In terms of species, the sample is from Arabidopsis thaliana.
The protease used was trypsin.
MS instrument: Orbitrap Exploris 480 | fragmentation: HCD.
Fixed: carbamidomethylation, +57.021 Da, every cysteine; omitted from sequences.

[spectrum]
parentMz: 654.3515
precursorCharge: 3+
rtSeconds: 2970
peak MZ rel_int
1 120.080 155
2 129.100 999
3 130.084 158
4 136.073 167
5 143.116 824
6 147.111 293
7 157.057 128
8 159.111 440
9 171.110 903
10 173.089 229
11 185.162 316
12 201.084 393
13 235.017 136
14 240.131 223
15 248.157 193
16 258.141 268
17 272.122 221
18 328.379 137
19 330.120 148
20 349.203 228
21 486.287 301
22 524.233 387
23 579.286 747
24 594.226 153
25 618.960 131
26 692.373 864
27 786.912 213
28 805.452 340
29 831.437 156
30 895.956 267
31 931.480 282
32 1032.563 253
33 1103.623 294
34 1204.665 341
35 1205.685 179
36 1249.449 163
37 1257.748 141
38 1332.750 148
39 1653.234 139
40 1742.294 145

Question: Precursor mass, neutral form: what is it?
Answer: Applying (m/z − 1.00728) × 3 yields 1960.033 Da.

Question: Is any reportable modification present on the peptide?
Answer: No modifications to list.

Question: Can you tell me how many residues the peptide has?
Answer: The peptide has 19 residues.

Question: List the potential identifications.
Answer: VAEAEEKTAGGLLLTETTK [firm, 99%]

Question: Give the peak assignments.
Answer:
| m/z | ion |
|---|---|
| 129.100 | y1-18 |
| 171.110 | b2 |
| 692.373 | y6 |
| 143.116 | a2 |
| 579.286 | y5 |
| 201.084 | int AE |
| 1204.665 | y12 |
| 805.452 | y7 |
| 1103.623 | y11 |
| 147.111 | y1 |
| 931.480 | y18^2 |
| 258.141 | int EK |
| 895.956 | y17^2 |
| 1032.563 | y10 |
| 173.089 | int TA |
| 349.203 | y3 |
| 240.131 | int EK-18 |
| 272.122 | int AEA |
| 786.912 | y15-18^2 |
| 248.157 | y2 |
| 130.084 | y1-17 |
| 831.437 | y16^2 |
| 1332.750 | y13 |

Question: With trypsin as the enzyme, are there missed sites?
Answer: n = 1; after K7.